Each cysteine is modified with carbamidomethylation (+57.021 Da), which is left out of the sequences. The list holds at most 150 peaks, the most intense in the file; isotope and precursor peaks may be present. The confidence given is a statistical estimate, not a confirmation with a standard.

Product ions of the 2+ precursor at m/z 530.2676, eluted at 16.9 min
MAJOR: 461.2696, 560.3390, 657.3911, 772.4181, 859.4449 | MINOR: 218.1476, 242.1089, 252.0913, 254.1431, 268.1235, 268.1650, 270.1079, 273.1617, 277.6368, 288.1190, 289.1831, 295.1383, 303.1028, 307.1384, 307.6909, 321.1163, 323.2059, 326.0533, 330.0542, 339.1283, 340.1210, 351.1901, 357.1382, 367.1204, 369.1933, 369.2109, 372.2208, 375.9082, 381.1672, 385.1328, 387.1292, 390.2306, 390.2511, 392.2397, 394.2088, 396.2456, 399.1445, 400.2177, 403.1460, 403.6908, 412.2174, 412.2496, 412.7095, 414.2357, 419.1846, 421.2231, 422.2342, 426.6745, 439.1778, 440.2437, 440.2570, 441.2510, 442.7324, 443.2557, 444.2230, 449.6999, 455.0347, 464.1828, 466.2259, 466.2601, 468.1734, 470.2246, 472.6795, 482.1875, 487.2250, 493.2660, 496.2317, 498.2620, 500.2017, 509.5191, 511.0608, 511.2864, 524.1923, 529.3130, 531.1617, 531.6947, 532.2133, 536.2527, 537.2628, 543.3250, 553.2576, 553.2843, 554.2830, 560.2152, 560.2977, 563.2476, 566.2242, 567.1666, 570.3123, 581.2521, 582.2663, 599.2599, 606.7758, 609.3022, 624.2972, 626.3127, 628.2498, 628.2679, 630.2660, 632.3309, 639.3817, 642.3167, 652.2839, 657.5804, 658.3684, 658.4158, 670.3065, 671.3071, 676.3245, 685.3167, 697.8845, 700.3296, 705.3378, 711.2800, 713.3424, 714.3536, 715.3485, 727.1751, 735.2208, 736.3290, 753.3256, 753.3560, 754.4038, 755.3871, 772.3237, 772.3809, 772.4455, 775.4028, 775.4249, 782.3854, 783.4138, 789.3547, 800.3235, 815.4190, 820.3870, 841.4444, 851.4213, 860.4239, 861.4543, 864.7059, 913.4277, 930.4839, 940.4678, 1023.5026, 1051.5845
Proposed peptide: Q[Deamidated]ASDPVATAAK (almost certain, 99%)
Modified residues: deamidation on Q1
Elemental formula: C44H74N12O18
Monoisotopic mass: 1058.5244 Da
Bonds covered: 10 of 10
Source protein: Small ribosomal subunit protein uS2 (rpsB, B8GWS3)
Organism: Caulobacter vibrioides
Order not shown by the fragments: none
Assignments:
218.1476	y2
289.1831	y3
390.2306	y4
461.2696	y5
560.3390	y6
657.3911	y7
772.4181	y8
859.4449	y9
930.4839	y10
288.1190	b3
403.1460	b4
500.2017	b5
599.2599	b6
670.3065	b7
913.4277	b10
372.2208	y4-H2O
443.2557	y5-H2O
639.3817	y7-H2O
754.4038	y8-H2O
755.3871	y8-NH3
841.4444	y9-H2O
421.2231	y9-H2O^2
270.1079	b3-H2O
385.1328	b4-H2O
482.1875	b5-H2O
581.2521	b6-H2O
652.2839	b7-H2O
753.3256	b8-H2O
268.1650	int. PVA
369.2109	int. PVAT
511.2864	int. PVATAA

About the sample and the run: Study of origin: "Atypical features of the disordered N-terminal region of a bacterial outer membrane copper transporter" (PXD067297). Sample from Caulobacter vibrioides NA1000. Recorded for this sample: strain: NA1000; medium: PYE. The digest was prepared with trypsin. MS used: timsTOF Pro.